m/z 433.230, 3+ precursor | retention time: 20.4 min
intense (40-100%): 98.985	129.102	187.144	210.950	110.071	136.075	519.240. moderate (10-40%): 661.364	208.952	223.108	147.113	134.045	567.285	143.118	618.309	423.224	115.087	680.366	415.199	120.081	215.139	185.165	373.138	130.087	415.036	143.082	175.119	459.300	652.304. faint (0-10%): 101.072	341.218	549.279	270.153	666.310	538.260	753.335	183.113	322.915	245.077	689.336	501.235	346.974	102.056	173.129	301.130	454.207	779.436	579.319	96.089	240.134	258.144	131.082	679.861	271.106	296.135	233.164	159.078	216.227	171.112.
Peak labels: {"134.045": "y1 +D", "519.240": "y4 +KQE", "618.309": "y5 +V", "159.078": "b2 +TG", "454.207": "b5 +THG", "567.285": "b6 +L", "680.366": "b7 +L", "779.436": "b8 +V", "245.077": "y2-H2O", "373.138": "y3-H2O", "501.235": "y4-H2O", "549.279": "b6-H2O", "131.082": "a2", "296.135": "internal GTH", "101.072": "imm Q", "102.056": "imm E", "110.071": "imm H"}
Interpretation: TGTHGLLVKQED
Match probability: 99%
Formula: C55H92N16O20
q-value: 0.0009
Source protein: Alpha-2-macroglobulin (A2M, P01023)
Position in protein: 508-519
Observed mass: 1296.668 Da

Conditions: The sample comes from Homo sapiens. The sample: material: depleted plasma; treatment: adalimumab; clinical group: axial spondyloarthritis, non-responder. Peptides were generated by digestion with trypsin. Acquisition was done on Q Exactive HF.